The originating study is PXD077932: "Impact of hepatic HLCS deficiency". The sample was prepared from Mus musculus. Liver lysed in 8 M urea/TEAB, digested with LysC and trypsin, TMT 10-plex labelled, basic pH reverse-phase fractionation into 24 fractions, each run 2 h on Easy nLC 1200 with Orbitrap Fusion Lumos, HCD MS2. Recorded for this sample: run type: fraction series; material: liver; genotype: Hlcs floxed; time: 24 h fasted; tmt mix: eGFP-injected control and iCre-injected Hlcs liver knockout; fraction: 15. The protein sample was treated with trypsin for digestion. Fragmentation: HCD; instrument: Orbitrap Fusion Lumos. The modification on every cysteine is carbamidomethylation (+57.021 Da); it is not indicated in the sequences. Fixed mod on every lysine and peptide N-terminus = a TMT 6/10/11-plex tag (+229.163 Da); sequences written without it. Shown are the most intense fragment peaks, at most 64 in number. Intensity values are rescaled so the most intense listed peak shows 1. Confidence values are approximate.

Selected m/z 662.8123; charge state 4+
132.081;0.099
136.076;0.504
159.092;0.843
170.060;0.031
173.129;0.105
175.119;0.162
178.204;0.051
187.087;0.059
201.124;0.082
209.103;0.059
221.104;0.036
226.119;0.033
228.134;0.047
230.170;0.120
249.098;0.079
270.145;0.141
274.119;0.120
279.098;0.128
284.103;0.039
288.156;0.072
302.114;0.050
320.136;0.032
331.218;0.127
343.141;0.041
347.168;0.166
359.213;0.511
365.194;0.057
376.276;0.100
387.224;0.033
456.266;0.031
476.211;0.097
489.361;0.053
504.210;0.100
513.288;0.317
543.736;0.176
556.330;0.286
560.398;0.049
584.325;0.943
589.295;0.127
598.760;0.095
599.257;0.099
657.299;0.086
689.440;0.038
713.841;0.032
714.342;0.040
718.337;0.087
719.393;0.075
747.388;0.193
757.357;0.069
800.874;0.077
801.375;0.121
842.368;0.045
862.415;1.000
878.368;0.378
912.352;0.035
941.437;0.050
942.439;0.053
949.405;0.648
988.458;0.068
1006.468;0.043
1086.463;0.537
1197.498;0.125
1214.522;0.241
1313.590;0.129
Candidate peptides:
1. EPGAYDWSSIVQHACELEGDR (99%)
Modified residues: only the fixed ones; Calculated monoisotopic mass: 2647.2176 Da; Error: +1.0 ppm; Explained intensity: 90%; Organism: Mus musculus; Observed mass: 2647.220 Da; Stretches of unproven order: G19-D20
Marked peaks: [(175.119, "y1"), (347.168, "y3"), (476.211, "y4"), (589.295, "y5"), (718.337, "y6"), (878.368, "y7"), (949.405, "y8"), (1086.463, "y9"), (543.736, "y9^2"), (1214.522, "y10"), (1313.590, "y11"), (657.299, "y11^2"), (713.841, "y12^2"), (757.357, "y13^2"), (800.874, "y14^2"), (359.213, "b1"), (456.266, "b2"), (513.288, "b3"), (584.325, "b4"), (747.388, "b5"), (862.415, "b6"), (1197.498, "y10-NH3"), (598.760, "y10-H2O^2"), (599.257, "y10-NH3^2"), (331.218, "a1"), (556.330, "a4"), (719.393, "a5"), (173.129, "int. SI-CO"), (201.124, "int. SI"), (209.103, "int. HA"), (226.119, "int. PGA"), (228.134, "int. VQ"), (270.145, "int. SSI-H2O"), (274.119, "int. WS"), (279.098, "int. YD"), (288.156, "int. SSI"), (302.114, "int. DW"), (365.194, "int. VQH"), (387.224, "int. SSIV"), (504.210, "int. PGAYD"), (136.076, "immonium Y"), (159.092, "immonium W"), (230.170, "intact tag"), (714.342, "y12^2 13C"), (801.375, "y14^2 13C")]